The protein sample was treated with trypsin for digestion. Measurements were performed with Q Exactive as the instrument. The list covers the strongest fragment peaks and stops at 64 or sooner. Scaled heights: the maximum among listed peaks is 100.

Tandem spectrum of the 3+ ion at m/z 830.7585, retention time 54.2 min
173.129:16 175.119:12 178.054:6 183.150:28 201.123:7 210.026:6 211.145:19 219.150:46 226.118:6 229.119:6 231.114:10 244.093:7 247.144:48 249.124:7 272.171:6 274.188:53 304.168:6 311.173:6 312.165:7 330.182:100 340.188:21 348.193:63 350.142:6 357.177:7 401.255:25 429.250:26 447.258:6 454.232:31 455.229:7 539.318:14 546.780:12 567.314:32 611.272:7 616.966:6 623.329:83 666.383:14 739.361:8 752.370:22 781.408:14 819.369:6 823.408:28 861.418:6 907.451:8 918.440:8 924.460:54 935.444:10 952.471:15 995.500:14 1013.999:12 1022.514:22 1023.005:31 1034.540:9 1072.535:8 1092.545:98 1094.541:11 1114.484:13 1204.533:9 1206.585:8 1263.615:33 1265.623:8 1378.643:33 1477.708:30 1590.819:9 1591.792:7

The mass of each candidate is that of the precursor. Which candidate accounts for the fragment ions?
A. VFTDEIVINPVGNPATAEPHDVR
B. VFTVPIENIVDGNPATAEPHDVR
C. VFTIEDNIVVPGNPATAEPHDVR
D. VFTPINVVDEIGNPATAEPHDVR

B. Count the b and y ions that match: 14 for A, 19 for B, 14 for C and 14 for D.

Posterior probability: 99%
Fragment assignments:
173.129 int TV-CO
175.119 y1
183.150 int PI-CO
201.123 int TV
211.145 int PI
219.150 a2
231.114 int FT-H2O
244.093 int EN
247.144 b2
249.124 int FT
274.188 y2
312.165 y5 2+
330.182 b3-H2O
340.188 int PIE
348.193 b3
357.177 int IEN
429.250 b4-H2O
447.258 b4
454.232 int PIEN
546.780 y10 2+
567.314 int PIENI
623.329 y5
666.383 int PIENIV
739.361 y14 2+
752.370 y6
823.408 y7
924.460 y8
995.500 y9
1013.999 y19-NH3 2+
1022.514 y19 2+
1092.545 y10
1206.585 y11
1263.615 y12
1378.643 y13
1477.708 y14